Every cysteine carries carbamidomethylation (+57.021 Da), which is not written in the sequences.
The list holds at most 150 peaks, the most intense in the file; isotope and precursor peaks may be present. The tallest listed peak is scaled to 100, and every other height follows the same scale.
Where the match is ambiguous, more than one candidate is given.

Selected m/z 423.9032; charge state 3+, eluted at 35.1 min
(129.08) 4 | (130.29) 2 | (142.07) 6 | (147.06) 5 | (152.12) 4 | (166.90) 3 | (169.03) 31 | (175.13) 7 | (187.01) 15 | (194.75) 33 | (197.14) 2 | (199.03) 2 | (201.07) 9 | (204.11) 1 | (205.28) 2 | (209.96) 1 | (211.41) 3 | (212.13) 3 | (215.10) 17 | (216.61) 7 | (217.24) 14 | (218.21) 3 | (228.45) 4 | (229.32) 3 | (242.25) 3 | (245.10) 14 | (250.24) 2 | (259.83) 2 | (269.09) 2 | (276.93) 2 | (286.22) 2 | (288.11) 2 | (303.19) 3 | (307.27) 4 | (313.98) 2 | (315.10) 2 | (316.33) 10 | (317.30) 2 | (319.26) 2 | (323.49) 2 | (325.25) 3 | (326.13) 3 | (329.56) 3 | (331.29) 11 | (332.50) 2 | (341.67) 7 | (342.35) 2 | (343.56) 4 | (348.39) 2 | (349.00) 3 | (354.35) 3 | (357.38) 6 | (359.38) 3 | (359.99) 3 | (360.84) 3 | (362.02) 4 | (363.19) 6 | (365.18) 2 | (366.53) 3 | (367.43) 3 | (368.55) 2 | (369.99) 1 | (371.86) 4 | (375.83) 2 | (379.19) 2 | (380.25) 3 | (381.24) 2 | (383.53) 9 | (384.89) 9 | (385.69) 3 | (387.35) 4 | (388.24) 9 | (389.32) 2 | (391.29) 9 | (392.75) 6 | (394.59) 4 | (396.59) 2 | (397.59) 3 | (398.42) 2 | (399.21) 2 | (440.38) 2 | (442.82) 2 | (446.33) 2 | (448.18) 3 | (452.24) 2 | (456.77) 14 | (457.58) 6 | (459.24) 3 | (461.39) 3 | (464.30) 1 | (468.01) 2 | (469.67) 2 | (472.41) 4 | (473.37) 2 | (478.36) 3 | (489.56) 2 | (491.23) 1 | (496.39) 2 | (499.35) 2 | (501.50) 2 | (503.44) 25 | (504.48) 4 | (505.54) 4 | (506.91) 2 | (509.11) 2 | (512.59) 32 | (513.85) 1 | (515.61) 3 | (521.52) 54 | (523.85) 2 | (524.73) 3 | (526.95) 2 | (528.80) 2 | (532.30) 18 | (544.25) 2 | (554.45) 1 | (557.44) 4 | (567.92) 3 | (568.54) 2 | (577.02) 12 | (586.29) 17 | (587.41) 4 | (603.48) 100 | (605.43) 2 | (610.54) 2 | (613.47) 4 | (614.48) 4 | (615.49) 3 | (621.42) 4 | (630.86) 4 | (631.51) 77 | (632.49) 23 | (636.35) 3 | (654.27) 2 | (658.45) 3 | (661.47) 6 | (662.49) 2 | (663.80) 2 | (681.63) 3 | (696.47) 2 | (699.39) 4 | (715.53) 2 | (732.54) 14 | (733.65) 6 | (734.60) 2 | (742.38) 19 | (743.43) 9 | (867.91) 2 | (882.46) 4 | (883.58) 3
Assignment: VEEAKPLDGRR [99%]
Modifications: none; Backbone bonds with an ion: 9 of 10; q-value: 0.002; Protein: Neural cell adhesion molecule L1-like protein (CHL1, A0A3Q1NDP4); Residues whose order the peaks leave open: P6-L7
Fragment assignments: 175.13 -> y1; 194.75 -> y3^2; 201.07 -> a2; 215.10 -> b4^2; 331.29 -> y2; 388.24 -> y3; 389.32 -> y3 iso1; 391.29 -> y10^3; 456.77 -> y8^2; 503.44 -> y4; 504.48 -> y4 iso1; 521.52 -> y9^2; 557.44 -> b5; 577.02 -> y10-H2O^2; 586.29 -> y10^2; 882.46 -> b8; 883.58 -> b8 iso1

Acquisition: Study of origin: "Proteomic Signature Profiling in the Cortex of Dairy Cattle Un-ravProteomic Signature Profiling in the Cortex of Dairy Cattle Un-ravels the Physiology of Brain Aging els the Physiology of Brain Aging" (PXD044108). The biological material was derived from Bos taurus. Proteolytic enzyme: trypsin. The fragmentation method was CID, and the measurements were made on LTQ Orbitrap. Fragment tolerance: 0.5 m/z.